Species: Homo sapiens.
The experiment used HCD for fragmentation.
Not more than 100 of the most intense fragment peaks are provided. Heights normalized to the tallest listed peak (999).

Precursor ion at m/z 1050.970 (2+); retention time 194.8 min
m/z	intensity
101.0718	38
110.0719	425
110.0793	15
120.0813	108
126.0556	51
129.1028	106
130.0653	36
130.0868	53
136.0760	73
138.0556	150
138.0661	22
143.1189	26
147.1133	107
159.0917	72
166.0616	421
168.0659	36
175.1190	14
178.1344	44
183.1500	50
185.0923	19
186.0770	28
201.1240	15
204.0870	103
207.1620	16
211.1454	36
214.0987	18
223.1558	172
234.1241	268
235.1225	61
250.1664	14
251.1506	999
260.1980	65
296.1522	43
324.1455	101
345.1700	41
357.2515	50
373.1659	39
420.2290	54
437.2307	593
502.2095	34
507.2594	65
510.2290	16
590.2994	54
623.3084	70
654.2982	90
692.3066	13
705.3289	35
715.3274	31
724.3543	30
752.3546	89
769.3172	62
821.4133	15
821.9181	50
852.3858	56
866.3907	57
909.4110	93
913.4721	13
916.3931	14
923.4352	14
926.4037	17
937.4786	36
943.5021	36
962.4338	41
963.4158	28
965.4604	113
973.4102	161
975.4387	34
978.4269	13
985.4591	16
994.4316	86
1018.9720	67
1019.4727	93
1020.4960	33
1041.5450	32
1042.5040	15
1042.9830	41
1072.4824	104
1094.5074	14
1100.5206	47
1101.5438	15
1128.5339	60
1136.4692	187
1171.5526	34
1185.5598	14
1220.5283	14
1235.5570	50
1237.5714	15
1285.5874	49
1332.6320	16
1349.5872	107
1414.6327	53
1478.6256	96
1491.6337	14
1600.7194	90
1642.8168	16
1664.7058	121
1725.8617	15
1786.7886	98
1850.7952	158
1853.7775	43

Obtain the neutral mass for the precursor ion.
That works out to 2099.925 Da: (m/z − 1.00728) × 2.

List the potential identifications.
1. IHWWENVYGFDM(ox)SC(cam)IK [0.99]

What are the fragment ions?
251.1506,b2
437.2307,b3
110.0719,immonium H
1136.4692,y9
223.1558,a2
973.4102,y8
1850.7952,y14
1664.7058,y13
965.4604,b7
120.0813,immonium F
147.1133,y1
1349.5872,y11
129.1028,y1-H2O
1072.4824,y9-CH4SO
324.1455,internal HW
1786.7886,y14-CH4SO
1478.6256,y12
1019.4727,prec-CH4SO++ 13C
909.4110,y8-CH4SO
654.2982,y5
1600.7194,y13-CH4SO
752.3546,b5
994.4316,y15++
136.0760,immonium Y
159.0917,immonium W
623.3084,b4
1018.9720,prec-CH4SO++
260.1980,y2
507.2594,y4
769.3172,y6
1128.5339,b8
866.3907,b6
590.2994,y5-CH4SO
420.2290,y3
130.0868,y1-NH3
1414.6327,y12-CH4SO
1235.5570,y10
1285.5874,y11-CH4SO
296.1522,internal HW-CO
962.4338,y15-CH4SO++
345.1700,internal WW-CO
373.1659,internal WW
705.3289,y6-CH4SO
502.2095,internal WWE
1171.5526,y10-CH4SO
715.3274,b11-H2O++
724.3543,a5
510.2290,internal HWW
1332.6320,b10
1185.5598,b9
916.3931,y7

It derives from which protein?
Protein arginine N-methyltransferase 1 (PRMT1, Q99873), residues 213 to 228.

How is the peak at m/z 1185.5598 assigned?
The ion b9 gives the peak at m/z 1185.5598; it corresponds to the first 9 residues (IHWWENVYG), charge 1+.